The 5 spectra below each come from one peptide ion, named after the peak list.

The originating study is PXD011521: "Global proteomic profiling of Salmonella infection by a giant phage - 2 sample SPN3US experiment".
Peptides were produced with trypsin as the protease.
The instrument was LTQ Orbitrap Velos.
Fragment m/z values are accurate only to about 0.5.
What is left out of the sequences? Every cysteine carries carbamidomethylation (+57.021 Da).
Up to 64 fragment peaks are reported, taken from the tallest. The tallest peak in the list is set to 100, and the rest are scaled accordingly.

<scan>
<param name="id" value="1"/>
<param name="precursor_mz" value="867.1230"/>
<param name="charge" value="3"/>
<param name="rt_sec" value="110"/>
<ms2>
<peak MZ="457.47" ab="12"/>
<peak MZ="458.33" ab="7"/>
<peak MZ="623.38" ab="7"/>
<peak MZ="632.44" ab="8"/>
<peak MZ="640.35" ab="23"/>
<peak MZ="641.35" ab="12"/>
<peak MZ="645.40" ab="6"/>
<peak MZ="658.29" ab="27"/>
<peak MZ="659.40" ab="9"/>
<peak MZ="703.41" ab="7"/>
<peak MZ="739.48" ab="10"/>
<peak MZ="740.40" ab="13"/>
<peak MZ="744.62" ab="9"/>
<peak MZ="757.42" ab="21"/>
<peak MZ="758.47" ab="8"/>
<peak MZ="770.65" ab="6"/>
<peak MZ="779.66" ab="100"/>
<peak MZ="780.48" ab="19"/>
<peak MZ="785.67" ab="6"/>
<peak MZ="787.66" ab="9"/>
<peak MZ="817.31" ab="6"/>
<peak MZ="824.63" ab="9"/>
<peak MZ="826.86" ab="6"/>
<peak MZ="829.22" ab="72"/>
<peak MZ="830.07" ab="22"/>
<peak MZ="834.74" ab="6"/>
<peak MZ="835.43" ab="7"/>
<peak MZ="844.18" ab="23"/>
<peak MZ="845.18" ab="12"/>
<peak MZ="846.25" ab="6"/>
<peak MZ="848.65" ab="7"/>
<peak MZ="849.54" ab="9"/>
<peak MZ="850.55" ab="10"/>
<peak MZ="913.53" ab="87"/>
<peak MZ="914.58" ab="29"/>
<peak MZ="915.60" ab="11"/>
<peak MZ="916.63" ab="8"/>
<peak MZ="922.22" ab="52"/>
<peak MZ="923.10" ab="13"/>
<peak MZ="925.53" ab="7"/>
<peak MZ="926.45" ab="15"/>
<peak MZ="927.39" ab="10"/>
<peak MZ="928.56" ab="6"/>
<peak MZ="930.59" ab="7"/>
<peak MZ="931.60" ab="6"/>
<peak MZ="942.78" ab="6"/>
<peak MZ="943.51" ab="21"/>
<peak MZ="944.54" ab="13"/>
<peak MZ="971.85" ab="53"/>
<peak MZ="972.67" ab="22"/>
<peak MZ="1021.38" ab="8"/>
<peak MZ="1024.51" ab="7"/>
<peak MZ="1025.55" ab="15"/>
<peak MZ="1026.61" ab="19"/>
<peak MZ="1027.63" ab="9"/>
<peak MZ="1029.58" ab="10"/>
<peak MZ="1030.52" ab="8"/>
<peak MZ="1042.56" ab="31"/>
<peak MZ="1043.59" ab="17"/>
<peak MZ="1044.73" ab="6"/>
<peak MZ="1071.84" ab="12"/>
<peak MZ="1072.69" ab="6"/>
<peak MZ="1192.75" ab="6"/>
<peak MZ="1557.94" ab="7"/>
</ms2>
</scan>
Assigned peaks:
640.35 → b6-H2O
658.29 → b6
659.40 → b6 isotope
739.48 → b7-H2O
740.40 → b7-NH3
757.42 → b7
758.47 → b7 isotope
770.65 → y15-H2O++
779.66 → y15++
829.22 → y16++
922.22 → y17++
925.53 → b8-H2O
926.45 → b8-NH3
927.39 → b8-NH3 isotope
943.51 → b8
944.54 → b8 isotope
971.85 → y18++
1021.38 → y19++
1024.51 → b9-H2O
1025.55 → b9-NH3
1042.56 → b9
1043.59 → b9 isotope
1071.84 → y20++
1557.94 → y15
Likeliest peptide: DDNITVVWVPGAYELPLVTDALAK
Match probability: 90%
Mods: none | Formula: C120H187N27O37 | Explained intensity: 54% | Cleavages seen: 6 of 23 | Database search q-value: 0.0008

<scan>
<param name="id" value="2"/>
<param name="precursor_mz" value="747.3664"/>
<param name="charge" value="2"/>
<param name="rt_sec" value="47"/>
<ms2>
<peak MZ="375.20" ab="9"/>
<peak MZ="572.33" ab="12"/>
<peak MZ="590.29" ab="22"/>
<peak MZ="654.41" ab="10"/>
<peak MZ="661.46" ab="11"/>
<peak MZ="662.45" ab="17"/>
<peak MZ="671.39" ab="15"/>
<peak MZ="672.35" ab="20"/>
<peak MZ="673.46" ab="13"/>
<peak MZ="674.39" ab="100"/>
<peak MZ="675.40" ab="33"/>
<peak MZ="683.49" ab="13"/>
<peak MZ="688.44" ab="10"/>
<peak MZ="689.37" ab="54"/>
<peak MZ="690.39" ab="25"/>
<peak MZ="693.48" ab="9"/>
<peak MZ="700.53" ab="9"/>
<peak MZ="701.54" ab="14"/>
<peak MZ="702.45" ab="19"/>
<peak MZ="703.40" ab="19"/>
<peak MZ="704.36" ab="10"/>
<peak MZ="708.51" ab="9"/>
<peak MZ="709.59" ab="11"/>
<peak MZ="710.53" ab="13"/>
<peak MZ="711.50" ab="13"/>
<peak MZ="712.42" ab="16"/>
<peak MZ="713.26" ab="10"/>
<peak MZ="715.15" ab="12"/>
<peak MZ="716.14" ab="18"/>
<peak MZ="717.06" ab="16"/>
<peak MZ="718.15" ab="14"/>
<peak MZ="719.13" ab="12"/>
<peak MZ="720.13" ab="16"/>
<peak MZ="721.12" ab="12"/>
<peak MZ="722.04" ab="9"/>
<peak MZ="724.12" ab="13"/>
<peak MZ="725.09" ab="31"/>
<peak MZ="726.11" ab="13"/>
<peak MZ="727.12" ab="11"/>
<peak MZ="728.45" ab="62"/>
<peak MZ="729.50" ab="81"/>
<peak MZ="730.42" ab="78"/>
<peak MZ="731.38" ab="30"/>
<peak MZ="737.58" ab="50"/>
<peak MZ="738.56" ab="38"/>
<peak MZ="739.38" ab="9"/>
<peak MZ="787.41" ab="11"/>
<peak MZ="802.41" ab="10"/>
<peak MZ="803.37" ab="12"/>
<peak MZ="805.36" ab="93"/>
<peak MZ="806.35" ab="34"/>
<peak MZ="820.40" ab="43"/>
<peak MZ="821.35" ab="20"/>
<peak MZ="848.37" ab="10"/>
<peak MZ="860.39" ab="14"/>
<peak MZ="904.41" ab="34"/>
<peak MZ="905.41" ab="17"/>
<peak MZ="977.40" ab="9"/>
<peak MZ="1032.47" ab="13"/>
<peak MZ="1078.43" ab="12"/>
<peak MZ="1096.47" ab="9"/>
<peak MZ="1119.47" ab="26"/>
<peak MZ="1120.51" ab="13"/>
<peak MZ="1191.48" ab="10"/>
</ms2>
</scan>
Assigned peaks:
375.20 → b4
572.33 → b6-H2O
590.29 → b6
671.39 → b7-H2O
672.35 → b7-NH3
674.39 → y7
675.40 → y7 isotope
683.49 → y13++
689.37 → b7
690.39 → b7 isotope
787.41 → y8-H2O
802.41 → b8-H2O
803.37 → b8-NH3
805.36 → y8
806.35 → y8 isotope
820.40 → b8
821.35 → b8 isotope
904.41 → y9
905.41 → y9 isotope
1032.47 → y10
1119.47 → y11
1120.51 → y11 isotope
Likeliest peptide: GAFVSQVMPNSSAAK
Match probability: 99%
Mods: none | Formula: C64H104N18O21S | Explained intensity: 44% | Cleavages seen: 6 of 14 | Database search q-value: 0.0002

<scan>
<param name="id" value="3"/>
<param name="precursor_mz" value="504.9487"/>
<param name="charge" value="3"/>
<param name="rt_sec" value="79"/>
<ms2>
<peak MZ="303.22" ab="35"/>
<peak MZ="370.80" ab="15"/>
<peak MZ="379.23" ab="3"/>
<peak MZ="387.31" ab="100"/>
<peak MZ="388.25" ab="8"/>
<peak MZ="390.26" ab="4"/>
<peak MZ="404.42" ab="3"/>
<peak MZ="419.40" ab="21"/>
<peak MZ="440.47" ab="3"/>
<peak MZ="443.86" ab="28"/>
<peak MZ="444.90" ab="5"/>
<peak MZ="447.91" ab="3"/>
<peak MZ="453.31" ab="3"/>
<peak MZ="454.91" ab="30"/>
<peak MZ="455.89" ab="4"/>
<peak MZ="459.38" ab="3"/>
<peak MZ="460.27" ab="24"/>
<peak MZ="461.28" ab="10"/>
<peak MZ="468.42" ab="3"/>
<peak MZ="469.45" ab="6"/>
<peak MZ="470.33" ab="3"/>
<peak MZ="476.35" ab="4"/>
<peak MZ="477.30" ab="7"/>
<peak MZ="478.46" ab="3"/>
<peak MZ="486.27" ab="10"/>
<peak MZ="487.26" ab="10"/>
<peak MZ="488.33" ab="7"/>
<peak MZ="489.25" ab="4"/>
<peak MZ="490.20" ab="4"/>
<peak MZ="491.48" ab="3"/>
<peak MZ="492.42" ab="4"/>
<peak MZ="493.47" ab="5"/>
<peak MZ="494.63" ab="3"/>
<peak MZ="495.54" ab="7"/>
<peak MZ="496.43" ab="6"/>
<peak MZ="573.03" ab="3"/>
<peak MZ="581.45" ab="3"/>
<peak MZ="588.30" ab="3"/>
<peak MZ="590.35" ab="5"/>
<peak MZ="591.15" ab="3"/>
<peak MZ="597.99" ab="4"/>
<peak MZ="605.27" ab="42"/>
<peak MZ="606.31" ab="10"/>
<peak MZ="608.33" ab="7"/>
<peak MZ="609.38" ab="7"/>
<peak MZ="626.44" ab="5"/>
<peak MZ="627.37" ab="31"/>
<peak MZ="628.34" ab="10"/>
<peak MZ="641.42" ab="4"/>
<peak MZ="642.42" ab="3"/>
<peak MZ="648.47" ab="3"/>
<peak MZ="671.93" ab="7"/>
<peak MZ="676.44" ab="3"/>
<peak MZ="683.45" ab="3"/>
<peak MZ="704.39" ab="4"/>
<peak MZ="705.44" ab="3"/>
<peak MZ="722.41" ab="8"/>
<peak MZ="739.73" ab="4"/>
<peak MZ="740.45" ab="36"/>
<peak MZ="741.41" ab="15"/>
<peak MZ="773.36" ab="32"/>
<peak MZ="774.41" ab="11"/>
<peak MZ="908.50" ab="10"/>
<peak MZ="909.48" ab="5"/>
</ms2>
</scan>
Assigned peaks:
303.22 → y5++
370.80 → b7++
379.23 → y3
387.31 → y7++
419.40 → b8++
443.86 → y8++
454.91 → b9++
486.27 → a5
605.27 → y5
606.31 → y5 isotope
609.38 → b6-H2O
627.37 → b6
628.34 → b6 isotope
671.93 → y12++
722.41 → b7-H2O
740.45 → b7
741.41 → b7 isotope
773.36 → y7
774.41 → y7 isotope
908.50 → b9
909.48 → b9 isotope
Likeliest peptide: VALETLLPAPEFGR
Match probability: 90%
Mods: none | Formula: C70H113N17O20 | Explained intensity: 69% | Cleavages seen: 6 of 13 | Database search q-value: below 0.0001

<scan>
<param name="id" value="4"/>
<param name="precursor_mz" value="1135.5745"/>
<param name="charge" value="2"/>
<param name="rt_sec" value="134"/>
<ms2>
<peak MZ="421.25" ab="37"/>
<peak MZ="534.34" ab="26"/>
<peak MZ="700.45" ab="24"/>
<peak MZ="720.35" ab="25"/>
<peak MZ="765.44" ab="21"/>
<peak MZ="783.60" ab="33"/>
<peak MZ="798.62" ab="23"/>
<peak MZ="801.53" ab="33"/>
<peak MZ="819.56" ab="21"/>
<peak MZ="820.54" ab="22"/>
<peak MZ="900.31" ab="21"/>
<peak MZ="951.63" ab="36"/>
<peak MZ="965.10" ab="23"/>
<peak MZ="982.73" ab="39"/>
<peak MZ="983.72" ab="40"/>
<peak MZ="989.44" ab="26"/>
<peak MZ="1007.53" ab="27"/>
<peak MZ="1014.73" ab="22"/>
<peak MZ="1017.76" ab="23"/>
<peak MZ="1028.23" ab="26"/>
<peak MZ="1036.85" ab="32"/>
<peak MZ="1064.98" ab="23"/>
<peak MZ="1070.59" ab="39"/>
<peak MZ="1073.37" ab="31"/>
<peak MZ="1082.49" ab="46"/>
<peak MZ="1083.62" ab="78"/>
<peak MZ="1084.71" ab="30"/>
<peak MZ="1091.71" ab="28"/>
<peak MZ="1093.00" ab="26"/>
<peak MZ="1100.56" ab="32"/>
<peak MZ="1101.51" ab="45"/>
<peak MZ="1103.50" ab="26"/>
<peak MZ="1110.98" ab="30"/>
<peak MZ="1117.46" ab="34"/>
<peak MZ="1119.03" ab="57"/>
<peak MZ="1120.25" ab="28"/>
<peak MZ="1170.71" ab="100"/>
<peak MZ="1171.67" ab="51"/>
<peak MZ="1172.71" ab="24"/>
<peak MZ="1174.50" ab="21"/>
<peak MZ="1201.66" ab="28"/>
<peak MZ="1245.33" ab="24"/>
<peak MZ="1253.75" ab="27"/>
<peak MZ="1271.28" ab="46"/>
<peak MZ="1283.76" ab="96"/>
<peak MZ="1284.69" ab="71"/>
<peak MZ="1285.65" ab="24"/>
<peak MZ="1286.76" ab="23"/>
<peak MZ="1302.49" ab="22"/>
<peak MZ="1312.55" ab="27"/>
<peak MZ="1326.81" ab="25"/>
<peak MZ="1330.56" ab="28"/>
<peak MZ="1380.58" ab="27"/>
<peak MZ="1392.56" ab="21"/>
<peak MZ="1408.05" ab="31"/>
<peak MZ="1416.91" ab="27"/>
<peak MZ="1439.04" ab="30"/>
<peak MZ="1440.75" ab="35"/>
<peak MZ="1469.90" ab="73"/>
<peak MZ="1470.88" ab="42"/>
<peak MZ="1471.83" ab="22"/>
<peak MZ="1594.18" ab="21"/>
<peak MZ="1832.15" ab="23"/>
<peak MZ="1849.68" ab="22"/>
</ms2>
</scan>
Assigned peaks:
421.25 → y3
534.34 → y4
720.35 → y6
801.53 → b8
819.56 → y7
900.31 → y16++
982.73 → y8
1083.62 → y9
1084.71 → y9 isotope
1100.56 → b11
1170.71 → y10
1171.67 → y10 isotope
1283.76 → y11
1284.69 → y11 isotope
1469.90 → y13
1470.88 → y13 isotope
Likeliest peptide: GETLADTISVISTYVDAIVM[+15.9949]R
Match probability: 99%
Mods: oxidation on M20 | Formula: C98H164N24O35S | Explained intensity: 36% | Cleavages seen: 10 of 20 | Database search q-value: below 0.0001

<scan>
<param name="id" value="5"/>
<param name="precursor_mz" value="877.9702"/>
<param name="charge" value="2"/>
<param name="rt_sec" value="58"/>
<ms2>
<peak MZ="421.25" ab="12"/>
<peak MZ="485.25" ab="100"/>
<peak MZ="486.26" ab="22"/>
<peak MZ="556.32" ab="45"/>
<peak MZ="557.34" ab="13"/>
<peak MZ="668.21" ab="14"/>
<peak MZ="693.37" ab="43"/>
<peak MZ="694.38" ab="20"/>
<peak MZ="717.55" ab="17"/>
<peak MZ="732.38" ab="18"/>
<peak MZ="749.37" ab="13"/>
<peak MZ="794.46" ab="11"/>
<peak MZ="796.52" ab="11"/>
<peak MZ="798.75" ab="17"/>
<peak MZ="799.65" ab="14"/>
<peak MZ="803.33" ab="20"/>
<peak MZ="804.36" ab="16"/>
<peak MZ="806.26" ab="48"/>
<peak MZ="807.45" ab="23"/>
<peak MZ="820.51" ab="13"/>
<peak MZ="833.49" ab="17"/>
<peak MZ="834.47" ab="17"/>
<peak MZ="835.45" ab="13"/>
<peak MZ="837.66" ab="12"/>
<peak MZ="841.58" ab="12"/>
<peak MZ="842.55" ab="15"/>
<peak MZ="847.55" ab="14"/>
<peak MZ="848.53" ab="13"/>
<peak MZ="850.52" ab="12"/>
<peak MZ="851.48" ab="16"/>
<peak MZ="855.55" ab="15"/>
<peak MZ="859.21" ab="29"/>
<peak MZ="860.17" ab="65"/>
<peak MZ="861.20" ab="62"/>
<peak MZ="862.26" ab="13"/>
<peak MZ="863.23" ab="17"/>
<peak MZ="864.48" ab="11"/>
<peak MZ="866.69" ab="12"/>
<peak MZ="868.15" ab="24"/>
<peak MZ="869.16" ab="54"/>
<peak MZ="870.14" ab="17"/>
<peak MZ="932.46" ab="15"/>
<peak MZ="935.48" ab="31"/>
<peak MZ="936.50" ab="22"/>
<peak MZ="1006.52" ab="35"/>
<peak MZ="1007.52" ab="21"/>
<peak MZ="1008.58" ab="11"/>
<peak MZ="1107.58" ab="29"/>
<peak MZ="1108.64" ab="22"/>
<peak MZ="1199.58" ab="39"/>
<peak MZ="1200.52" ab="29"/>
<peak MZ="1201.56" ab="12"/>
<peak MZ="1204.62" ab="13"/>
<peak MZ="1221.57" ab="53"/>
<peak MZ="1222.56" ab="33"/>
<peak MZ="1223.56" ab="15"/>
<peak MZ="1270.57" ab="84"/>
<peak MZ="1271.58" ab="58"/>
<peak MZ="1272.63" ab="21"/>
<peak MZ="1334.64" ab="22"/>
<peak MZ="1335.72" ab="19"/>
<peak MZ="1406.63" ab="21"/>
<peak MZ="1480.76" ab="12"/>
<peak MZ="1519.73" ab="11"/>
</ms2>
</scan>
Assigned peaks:
421.25 → b4
485.25 → y4
486.26 → y4 isotope
556.32 → y5
557.34 → y5 isotope
693.37 → y6
694.38 → y6 isotope
717.55 → y13++
732.38 → b7-NH3
749.37 → b7
803.33 → b8-NH3
806.26 → y7
807.45 → y7 isotope
820.51 → b8
842.55 → y15++
869.16 → precursor-H2O++
932.46 → b9-NH3
935.48 → y8
936.50 → y8 isotope
1006.52 → y9
1007.52 → y9 isotope
1107.58 → y10
1108.64 → y10 isotope
1199.58 → b11
1200.52 → b11 isotope
1204.62 → y11-NH3
1221.57 → y11
1222.56 → y11 isotope
1270.57 → b12
1271.58 → b12 isotope
1334.64 → y12
1335.72 → y12 isotope
1480.76 → b14
Likeliest peptide: ASYVLNTAELHAPLQK
Match probability: 99%
Mods: none | Formula: C79H127N21O24 | Explained intensity: 64% | Cleavages seen: 12 of 15 | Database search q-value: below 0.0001